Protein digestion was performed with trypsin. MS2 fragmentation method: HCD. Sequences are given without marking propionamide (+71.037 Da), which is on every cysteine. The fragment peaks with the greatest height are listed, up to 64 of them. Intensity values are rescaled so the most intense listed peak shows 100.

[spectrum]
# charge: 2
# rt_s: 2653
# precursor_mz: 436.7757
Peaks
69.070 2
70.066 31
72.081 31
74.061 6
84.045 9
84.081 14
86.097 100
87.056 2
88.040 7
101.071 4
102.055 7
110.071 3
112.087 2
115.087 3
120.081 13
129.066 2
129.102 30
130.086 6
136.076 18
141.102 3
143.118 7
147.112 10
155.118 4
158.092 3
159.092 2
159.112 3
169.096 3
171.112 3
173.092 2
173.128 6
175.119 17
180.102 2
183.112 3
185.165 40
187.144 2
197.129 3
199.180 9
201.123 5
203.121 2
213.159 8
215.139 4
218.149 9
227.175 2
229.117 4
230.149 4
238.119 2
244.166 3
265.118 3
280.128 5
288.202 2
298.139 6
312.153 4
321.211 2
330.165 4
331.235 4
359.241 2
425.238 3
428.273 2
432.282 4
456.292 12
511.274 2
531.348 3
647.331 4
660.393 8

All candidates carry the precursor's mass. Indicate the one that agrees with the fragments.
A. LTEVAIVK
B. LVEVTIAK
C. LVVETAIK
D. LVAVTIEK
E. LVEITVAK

Result: B, LVEVTIAK. Series b and y, matched ions: 2 for A, 7 for B, 5 for C, 3 for D and 5 for E.

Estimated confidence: near certain, 99%
Fragment ions:
72.081 → V immonium
74.061 → T immonium
84.045 → E-H2O immonium
84.081 → K-NH3 immonium
86.097 → L/I immonium
102.055 → E immonium
129.102 → y1-H2O+
130.086 → y1-NH3+
147.112 → y1+
185.165 → a2+
187.144 → internal-TI-CO
197.129 → internal-TI-H2O
201.123 → y2-NH3+
213.159 → b2+
215.139 → internal-TI
218.149 → y2+
229.117 → internal-VE
312.153 → internal-EVT-H2O
330.165 → internal-EVT
331.235 → y3+
432.282 → y4+
531.348 → y5+
660.393 → y6+